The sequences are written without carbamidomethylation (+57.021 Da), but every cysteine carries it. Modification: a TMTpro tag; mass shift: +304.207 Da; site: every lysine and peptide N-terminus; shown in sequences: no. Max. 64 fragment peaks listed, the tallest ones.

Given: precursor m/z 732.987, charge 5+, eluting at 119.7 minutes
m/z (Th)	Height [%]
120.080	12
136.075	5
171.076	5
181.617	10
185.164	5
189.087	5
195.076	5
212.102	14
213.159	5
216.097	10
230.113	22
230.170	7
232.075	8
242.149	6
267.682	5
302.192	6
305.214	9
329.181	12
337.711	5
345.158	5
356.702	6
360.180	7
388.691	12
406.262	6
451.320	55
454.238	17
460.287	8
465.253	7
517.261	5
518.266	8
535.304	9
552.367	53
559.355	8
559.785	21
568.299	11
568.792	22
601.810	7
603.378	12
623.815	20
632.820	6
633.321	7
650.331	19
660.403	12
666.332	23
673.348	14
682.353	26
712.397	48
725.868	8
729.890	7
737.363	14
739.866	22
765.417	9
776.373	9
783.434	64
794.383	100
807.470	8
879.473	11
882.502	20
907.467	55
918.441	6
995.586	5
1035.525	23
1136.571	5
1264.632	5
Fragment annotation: y1 451.320; y2 552.367; y3 712.397; y3^2 356.702; y4 783.434; y5 882.502; y6 995.586; b1 406.262; b2 535.304; b3 650.331; b4 737.363; b5 794.383; b6 907.467; b7 1035.525; b8 1136.571; b9 1264.632; y2-H2O^2 267.682; y4-H2O 765.417; b5-H2O 776.373; a6 879.473; int(ST-H2O) 171.076; int(VI-CO) 185.164; int(ST) 189.087; int(QT-H2O) 212.102; int(VI) 213.159; int(SQ) 216.097; int(QT) 230.113; int(CA) 232.075; int(LQ) 242.149; int(TQV) 329.181; int(CAL) 345.158; whole tag 305.214
Leading candidate: TEDSGLQTQVIAAATQCALSTSQLVACTK
Estimated probability: 0.99
Modifications: only the fixed ones; Calculated monoisotopic mass: 3659.8996 Da; Backbone bonds with an ion: 15 of 28; From protein: Talin-1 (TLN1, Q9Y490); Order not shown by the fragments: V10-Q23

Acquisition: Sample origin: Homo sapiens. Sample details: strain: RPE1; material: cells; tmt mix: wild type and Cdh1 mutant, barasertib and untreated. Proteins were cut into peptides with trypsin. Tandem mass spectra were obtained on Orbitrap Eclipse by means of HCD fragmentation.